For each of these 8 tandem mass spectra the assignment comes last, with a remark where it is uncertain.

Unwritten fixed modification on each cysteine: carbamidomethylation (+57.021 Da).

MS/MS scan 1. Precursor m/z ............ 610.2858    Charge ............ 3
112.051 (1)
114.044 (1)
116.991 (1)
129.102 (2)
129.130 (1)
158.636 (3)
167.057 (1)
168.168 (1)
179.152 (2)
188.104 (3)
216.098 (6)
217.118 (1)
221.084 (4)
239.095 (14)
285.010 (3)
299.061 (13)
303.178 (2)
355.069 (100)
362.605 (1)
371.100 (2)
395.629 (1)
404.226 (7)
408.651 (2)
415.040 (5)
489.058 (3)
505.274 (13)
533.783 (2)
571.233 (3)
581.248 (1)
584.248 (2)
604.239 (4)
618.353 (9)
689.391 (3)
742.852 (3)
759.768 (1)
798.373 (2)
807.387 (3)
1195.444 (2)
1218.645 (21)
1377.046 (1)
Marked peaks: [(303.18, "y3 +GAR"), (404.23, "y4 +T"), (505.27, "y5 +T"), (618.35, "y6 +L"), (689.39, "y7 +A"), (742.85, "y14 2+"), (807.39, "y15 2+ +E"), (216.10, "b2 +NT"), (798.37, "y15-H2O 2+"), (188.10, "a2")]
Likeliest peptide: NTEATHDQNEALTTGAR 90%
Modified residues: none | Molecular formula: C72H117N25O31 | Calculated monoisotopic mass: 1827.8347 Da | Precursor mass error: +0.5 ppm | Observed mass: 1827.836 Da

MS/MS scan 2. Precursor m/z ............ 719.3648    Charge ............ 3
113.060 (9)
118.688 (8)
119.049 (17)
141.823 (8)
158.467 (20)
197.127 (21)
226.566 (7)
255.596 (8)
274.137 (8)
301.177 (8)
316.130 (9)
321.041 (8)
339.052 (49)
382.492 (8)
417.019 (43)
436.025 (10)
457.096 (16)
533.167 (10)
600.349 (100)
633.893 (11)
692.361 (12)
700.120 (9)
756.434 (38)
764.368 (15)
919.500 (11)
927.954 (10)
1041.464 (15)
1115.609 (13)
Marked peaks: [(600.35, "y5"), (756.43, "y7 +GV"), (919.50, "y8 +Y"), (1115.61, "y10 +PV"), (1041.46, "b10")]
Likeliest peptide: MAQENPGVDVPVYGVPINTR 60%; or something else 40%
Observed mass: 2155.073 Da

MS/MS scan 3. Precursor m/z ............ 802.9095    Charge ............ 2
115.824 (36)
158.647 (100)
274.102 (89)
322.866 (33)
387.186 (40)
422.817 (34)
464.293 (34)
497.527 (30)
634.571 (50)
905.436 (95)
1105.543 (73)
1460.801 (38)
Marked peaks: [(905.44, "y8"), (1105.54, "y10 +SI"), (274.10, "b3 +SAD"), (387.19, "b4 +L")]
Likeliest peptide: SADLISIGPM(ox)LQGMR 45%; or SADLISIGPMLQGM(ox)R 45%
Same sequence; the site is what is uncertain.
Observed mass: 1603.804 Da

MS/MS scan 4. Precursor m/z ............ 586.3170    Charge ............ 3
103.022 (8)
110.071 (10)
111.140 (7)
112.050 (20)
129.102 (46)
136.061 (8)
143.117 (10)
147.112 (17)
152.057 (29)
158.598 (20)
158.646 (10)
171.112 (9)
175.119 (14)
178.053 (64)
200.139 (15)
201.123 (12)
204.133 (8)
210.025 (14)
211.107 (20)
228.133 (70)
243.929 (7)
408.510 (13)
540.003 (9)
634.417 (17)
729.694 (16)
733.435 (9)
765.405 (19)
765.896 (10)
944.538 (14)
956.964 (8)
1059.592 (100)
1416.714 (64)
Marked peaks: [(175.12, "y1 +R"), (733.44, "y6"), (1059.59, "y10"), (1416.71, "y13 +DQN"), (765.41, "y14 2+ +I"), (228.13, "b2 +LN"), (211.11, "b2-NH3"), (200.14, "a2"), (143.12, "internal-GI-CO"), (171.11, "internal-GI")]
Likeliest peptide: LNIDQNPGTAPKYGIR 90%
Modified residues: none | Molecular formula: C77H125N23O24 | Calculated monoisotopic mass: 1755.9268 Da | Precursor mass error: +1.4 ppm | Observed mass: 1755.929 Da

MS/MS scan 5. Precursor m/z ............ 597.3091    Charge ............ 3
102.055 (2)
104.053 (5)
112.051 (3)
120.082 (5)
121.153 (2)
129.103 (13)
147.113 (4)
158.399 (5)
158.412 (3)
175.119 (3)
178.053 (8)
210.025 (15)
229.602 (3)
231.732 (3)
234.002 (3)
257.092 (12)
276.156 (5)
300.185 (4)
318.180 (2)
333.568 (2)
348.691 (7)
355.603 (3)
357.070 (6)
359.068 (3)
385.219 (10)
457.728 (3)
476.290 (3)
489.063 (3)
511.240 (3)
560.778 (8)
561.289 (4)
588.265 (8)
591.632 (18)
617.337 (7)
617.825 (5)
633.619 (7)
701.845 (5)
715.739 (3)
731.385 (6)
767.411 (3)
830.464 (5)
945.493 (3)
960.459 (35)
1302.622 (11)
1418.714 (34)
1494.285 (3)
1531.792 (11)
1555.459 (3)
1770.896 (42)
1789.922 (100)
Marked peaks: [(147.11, "y1 +K"), (276.16, "y2 +E"), (830.46, "y7"), (945.49, "y8 +D"), (960.46, "b9"), (1302.62, "b12 +VNE"), (129.10, "y1-H2O"), (348.69, "b7-H2O 2+"), (591.63, "precursor-NH3 3+"), (1789.92, "precursor"), (102.06, "E immonium"), (104.05, "M immonium")]
Likeliest peptide: RGKDLGSMDVNEVIEK 90%
Modified residues: none | Molecular formula: C74H128N22O27S | Calculated monoisotopic mass: 1788.9040 Da | Precursor mass error: +0.8 ppm | Observed mass: 1788.905 Da

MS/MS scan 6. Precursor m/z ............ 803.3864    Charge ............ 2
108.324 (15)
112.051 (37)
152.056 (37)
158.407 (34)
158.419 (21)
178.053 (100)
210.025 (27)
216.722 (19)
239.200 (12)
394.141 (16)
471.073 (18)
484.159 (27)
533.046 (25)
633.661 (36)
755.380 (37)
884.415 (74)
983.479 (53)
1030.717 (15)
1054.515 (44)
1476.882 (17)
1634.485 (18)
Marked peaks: [(755.38, "y6"), (884.42, "y7 +E"), (983.48, "y8 +V"), (1054.52, "y9 +A")]
Likeliest peptide: AAFDFAVEHQSVER 90%
Modified residues: none | Molecular formula: C71H104N20O23 | Calculated monoisotopic mass: 1604.7583 Da | Precursor mass error: -0.0 ppm | Observed mass: 1604.758 Da

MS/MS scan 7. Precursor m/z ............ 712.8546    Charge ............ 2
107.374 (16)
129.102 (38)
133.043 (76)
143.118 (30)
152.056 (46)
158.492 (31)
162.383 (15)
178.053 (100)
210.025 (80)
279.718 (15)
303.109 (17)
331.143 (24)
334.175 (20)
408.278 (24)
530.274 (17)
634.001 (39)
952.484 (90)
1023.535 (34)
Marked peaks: [(952.48, "y8"), (1023.54, "y9 +A"), (331.14, "b3 +GLC"), (129.10, "y1-H2O"), (143.12, "a2"), (133.04, "C(cam) immonium")]
Likeliest peptide: GLCAAGCLLQYAK 90%
Modified residues: only the fixed ones | Molecular formula: C61H101N17O18S2 | Calculated monoisotopic mass: 1423.6952 Da | Precursor mass error: -0.4 ppm | Observed mass: 1423.695 Da

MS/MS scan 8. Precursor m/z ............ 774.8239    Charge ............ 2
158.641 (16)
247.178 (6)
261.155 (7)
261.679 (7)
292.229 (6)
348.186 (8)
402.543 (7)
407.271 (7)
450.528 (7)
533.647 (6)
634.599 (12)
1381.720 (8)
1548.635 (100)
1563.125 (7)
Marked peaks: [(261.16, "y2 +NK"), (348.19, "y3 +S"), (1548.64, "precursor")]
Likeliest peptide: (ac)-SDDNSHSSDTISNK 60%; or something else 40%
Observed mass: 1547.633 Da

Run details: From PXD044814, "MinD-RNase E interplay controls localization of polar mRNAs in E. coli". Sample organism: Escherichia coli. The peptides result from digestion with trypsin. Data acquired on Q Exactive Plus. Multiply charged fragments may be listed at their singly charged m/z, since the data were charge-deconvoluted.